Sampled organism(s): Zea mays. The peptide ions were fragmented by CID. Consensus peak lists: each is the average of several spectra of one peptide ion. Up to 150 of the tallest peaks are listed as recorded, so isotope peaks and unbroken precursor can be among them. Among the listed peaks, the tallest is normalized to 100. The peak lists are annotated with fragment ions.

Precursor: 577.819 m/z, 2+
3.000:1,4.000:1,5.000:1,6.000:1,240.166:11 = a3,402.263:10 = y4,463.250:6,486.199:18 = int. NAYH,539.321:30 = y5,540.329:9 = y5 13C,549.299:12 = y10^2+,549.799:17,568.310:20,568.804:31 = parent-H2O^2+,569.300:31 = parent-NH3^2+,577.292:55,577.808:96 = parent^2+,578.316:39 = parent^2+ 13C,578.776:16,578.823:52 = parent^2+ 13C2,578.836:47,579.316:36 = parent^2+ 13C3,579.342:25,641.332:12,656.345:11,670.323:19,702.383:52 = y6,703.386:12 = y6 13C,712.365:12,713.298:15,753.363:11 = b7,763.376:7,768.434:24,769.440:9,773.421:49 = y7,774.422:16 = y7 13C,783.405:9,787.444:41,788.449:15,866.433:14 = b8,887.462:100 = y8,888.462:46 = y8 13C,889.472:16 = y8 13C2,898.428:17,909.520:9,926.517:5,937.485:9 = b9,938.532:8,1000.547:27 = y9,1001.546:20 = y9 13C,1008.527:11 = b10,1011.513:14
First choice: GPINAYHLAAK
Conf.: 99%
Modifications: none
Calculated mass: 1153.6244 Da
Matched intensity: 65%
Bonds covered: 10 of 10
Residues whose order the peaks leave open: none